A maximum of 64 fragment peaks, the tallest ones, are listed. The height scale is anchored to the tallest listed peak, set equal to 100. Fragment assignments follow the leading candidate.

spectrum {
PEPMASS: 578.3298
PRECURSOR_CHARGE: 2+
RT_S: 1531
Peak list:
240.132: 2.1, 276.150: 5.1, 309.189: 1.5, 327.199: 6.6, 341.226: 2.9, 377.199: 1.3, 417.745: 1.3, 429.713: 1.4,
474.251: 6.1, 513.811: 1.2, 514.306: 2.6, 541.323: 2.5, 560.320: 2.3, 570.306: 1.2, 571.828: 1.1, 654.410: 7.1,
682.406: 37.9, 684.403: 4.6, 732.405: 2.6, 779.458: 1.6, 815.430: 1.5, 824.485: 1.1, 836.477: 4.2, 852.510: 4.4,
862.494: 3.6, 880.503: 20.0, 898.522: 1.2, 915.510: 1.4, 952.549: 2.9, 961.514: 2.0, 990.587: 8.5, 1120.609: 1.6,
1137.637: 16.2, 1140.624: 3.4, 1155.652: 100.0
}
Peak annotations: parent 1155.65; b6 682.41; b8 880.50; b9-H2O 990.59; a6 654.41; internal PTK 327.20; y4 474.25; y2 276.15; a8 852.51; b8-H2O 862.49; b3 341.23; b7 779.46; internal PTK-H2O 309.19; y7 815.43; y3 377.20; y5-NH3 570.31
Possible sequences:
- ALRPMLPTKE	75%

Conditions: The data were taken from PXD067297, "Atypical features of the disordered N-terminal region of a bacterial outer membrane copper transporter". Sample: Caulobacter vibrioides NA1000. The sample: strain: NA1000; medium: PYE. Digest: trypsin. MS instrument: timsTOF Pro.